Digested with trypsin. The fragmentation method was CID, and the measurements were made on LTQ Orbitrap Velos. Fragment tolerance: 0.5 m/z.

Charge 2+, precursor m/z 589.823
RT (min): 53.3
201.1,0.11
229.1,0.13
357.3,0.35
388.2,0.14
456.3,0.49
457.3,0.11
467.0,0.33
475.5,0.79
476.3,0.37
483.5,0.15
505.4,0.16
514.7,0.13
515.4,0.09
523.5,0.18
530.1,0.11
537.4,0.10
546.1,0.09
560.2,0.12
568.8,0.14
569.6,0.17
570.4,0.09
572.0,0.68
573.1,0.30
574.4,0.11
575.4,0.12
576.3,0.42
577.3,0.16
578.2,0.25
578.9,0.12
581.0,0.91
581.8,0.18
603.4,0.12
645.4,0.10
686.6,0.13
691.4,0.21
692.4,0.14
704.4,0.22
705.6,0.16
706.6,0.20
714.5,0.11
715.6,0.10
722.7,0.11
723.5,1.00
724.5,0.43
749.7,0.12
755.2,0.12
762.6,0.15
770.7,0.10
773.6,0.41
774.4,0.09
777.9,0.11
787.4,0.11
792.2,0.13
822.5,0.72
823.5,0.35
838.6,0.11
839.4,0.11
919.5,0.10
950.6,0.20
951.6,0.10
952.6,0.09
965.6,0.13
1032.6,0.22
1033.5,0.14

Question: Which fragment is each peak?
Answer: y6 = 723.5, precursor-H2O²⁺ = 581.0, y7 = 822.5, b4 = 456.3, y6 13C = 724.5, y5 = 576.3, y7 13C = 823.5, b3 = 357.3, b6 = 704.4, b9 = 1032.6, y8 = 950.6, y5 13C = 577.3, y3 = 388.2, b9 13C = 1033.5, b2 = 229.1, a5 = 575.4, b5 = 603.4, b8 = 919.5, y8 13C = 951.6

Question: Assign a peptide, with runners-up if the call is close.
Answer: DLQVFTSQLK (prob. 0.99)

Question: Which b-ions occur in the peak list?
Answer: b2, b3, b4, b5, b6, b8 and b9.

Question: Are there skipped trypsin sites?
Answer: The peptide contains none.

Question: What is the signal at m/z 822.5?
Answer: The signal at m/z 822.5 corresponds to y7, namely the last 7 residues (VFTSQLK), charge 1+.

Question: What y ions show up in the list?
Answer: y3, y5, y6, y7 and y8.